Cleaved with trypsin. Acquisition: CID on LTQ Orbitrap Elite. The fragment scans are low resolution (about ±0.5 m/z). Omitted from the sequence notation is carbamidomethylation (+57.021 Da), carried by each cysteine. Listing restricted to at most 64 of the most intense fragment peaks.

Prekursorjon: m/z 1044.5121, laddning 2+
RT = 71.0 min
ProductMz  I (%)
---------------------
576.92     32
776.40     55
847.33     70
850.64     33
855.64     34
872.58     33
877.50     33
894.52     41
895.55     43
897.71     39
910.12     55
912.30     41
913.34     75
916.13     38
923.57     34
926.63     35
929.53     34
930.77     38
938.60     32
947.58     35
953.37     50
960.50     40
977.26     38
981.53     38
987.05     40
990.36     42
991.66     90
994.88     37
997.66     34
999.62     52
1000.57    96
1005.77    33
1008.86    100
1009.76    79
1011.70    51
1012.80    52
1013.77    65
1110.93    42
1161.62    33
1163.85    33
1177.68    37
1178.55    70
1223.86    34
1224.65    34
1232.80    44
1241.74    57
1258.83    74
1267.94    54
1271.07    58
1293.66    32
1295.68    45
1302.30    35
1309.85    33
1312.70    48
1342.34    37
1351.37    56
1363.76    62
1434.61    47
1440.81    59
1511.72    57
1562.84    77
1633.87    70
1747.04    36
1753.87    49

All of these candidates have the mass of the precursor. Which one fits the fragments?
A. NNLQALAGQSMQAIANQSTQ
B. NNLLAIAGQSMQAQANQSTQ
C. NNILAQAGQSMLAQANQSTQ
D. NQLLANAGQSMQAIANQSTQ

NNILAQAGQSMLAQANQSTQ, choice C.

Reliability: 99%
Fragment matches:
776.40 → y7
847.33 → y8
960.50 → y9
997.66 → b10
1178.55 → y11
1241.74 → b12
1312.70 → b13
1363.76 → y13
1434.61 → y14
1440.81 → b14
1511.72 → b15
1562.84 → y15
1633.87 → y16
1747.04 → y17
1753.87 → b17